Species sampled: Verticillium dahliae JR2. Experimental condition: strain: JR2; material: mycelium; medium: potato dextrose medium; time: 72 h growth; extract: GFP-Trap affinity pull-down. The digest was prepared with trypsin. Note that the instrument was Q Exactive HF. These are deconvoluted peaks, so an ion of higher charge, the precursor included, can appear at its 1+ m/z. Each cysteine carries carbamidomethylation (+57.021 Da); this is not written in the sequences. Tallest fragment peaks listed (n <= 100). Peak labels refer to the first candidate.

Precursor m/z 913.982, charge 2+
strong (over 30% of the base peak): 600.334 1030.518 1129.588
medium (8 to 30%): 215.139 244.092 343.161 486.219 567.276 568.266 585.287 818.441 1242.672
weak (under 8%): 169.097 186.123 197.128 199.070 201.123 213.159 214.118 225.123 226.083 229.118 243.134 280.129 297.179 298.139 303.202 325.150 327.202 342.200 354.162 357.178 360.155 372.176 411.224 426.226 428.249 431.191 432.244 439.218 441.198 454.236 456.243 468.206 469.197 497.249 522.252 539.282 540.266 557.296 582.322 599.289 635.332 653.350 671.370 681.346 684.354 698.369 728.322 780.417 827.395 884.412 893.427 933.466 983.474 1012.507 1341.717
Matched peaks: y(10) (1030.518) | y(6) (600.334) | y(11) (1129.588) | y(12) (1242.672) | b(5) (585.287) | b(5)-H2O (567.276) | y(8) (818.441) | b(5)-NH3 (568.266) | int(EN) (244.092) | a(2) (215.139) | int(ENV) (343.161) | b(4) (486.219) | b(2) (243.134) | y(7) (671.370) | b(3)-H2O (354.162) | int(LENV) (456.243) | a(5) (557.296) | b(2)-H2O (225.123) | int(NV) (214.118) | b(6) (698.369) | int(PDFA) (431.191) | b(4)-H2O (468.206) | int(VP) (197.128) | int(NVI) (327.202) | b(3) (372.176) | int(EN-H2O) (226.083) | int(PAE) (298.139) | int(LEN) (357.178) | int(NV-CO) (186.123) | int(PDF) (360.155) | y(4) (432.244) | int(ENV-H2O) (325.150) | y(3) (303.202) | b(6)-NH3 (681.346) | y(6)-H2O (582.322) | int(AP) (169.097) | y(9) (933.466) | int(PAE-H2O) (280.129) | int(VI) (213.159) | y(10)-H2O (1012.507) | b(7)-NH3 (780.417)
Sequences that fit:
1. ELENVIVPDFAPAEGVK (very high, 99%)
Modifications: none; Molecular formula: C83H131N19O27; Monoisotopic mass: 1825.9462 Da; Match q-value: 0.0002; Order taken from the database: E1-L2, P12-A13, G15-K17